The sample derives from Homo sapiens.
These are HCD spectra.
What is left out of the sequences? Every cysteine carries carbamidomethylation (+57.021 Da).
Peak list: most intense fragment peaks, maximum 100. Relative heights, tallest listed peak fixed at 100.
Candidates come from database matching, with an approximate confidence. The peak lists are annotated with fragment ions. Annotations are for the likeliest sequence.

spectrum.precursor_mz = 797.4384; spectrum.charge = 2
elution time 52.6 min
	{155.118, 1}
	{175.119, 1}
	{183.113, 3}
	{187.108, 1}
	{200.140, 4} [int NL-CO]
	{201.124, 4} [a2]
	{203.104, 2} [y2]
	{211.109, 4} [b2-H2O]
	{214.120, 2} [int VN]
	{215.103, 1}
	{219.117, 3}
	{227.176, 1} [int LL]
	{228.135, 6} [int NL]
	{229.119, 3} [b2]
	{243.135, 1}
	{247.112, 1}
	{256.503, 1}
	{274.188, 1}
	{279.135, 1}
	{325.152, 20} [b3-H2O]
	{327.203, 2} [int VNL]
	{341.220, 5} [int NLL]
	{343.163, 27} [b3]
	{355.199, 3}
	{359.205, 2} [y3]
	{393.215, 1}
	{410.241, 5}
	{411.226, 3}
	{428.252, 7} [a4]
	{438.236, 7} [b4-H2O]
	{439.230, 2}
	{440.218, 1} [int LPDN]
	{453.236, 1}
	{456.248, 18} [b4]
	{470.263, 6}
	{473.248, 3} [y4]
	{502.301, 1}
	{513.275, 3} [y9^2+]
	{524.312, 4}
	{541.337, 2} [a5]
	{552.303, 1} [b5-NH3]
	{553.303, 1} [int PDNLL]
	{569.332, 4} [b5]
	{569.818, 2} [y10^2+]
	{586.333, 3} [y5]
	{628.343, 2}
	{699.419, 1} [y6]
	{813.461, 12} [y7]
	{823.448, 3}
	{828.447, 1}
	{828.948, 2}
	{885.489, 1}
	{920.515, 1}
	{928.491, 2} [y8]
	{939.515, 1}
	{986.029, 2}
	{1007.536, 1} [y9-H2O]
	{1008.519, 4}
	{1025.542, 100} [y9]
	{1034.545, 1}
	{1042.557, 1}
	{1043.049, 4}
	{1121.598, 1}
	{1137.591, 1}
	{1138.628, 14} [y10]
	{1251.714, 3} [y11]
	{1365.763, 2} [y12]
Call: EVNLLPDNLLNRPS, high, 99%
Molecular formula: C69H116N20O23 | Calculated monoisotopic mass: 1592.8522 Da | Error: +6.3 ppm | Backbone bonds with an ion: 11 of 13 | Taxon: Homo sapiens